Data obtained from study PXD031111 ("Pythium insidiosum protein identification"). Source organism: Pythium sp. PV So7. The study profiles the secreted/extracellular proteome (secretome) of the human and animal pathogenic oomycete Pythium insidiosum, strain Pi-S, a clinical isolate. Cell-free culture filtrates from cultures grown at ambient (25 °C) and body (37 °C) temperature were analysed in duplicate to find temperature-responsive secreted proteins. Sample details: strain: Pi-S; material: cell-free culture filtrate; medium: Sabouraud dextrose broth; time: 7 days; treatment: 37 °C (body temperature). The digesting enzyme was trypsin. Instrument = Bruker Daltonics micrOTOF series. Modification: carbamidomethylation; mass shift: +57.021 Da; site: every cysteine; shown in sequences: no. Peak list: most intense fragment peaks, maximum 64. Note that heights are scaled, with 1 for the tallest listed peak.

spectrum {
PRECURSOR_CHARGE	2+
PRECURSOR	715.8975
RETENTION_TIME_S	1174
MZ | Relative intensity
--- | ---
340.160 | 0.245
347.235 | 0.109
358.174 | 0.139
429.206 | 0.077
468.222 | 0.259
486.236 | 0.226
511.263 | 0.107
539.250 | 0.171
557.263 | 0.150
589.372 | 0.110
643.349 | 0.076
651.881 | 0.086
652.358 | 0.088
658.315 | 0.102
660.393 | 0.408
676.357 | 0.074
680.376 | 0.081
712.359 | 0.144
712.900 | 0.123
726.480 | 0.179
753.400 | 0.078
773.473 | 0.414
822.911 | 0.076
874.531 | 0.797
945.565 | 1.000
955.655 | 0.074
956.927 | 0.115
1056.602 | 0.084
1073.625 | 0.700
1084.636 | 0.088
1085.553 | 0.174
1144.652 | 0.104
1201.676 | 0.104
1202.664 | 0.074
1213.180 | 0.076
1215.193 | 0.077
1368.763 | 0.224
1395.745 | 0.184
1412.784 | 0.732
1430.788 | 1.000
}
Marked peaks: b5-H2O+ = 340.160; y3+ = 347.235; b5+ = 358.174; b6-H2O+ = 468.222; b6+ = 486.236; b7-H2O+ = 539.250; b7+ = 557.263; y13-NH3++ = 643.349; b8+ = 658.315; y6+ = 660.393; y14++ = 680.376; b9-H2O+ = 753.400; y7+ = 773.473; y8+ = 874.531; y9+ = 945.565; y10-NH3+ = 1056.602; y10+ = 1073.625; y11+ = 1144.652; y12+ = 1201.676; precursor+ = 1430.788
Possible sequences:
  AGTGAQATLAEITVK [99%]
Elemental formula: C61H107N17O22; Calculated monoisotopic mass: 1429.7777 Da; Precursor error: +1.9 ppm; Explained intensity: 68%; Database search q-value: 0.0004; From protein: TRASH domain-containing protein (P43SY_000639, A0AAD5QCA2); Precursor neutral mass: 1429.780 Da; Order taken from the database: G2-T3, A10-I12, T13-K15